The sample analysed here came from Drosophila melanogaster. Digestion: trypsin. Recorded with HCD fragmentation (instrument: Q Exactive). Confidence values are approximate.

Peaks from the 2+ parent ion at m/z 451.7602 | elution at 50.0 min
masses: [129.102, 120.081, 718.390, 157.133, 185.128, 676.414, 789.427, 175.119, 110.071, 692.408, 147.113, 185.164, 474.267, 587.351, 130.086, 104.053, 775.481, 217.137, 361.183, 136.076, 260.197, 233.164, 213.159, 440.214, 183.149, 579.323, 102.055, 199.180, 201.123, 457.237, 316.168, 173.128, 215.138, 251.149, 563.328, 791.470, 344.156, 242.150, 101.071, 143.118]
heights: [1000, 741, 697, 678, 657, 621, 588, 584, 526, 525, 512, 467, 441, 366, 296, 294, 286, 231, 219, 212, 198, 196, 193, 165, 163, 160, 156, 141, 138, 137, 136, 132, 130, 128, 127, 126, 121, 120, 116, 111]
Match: IAMLLGER - 0.99
PTMs: none
Calculated monoisotopic mass: 901.5055 Da
Explained intensity: 40%
Source protein: Connector of kinase to AP-1, isoform E (Cka, D3DML3)
Observed mass: 901.506 Da
Order not fixed by the main ion series: G6-E7
Peak labels: 102.055: imm. E, 104.053: imm. M, 157.133: a2, 175.119: y1, 185.128: b2, 316.168: b3, 344.156: y3-NH3, 361.183: y3, 457.237: y4-NH3, 474.267: y4, 587.351: y5, 718.390: y6, 789.427: y7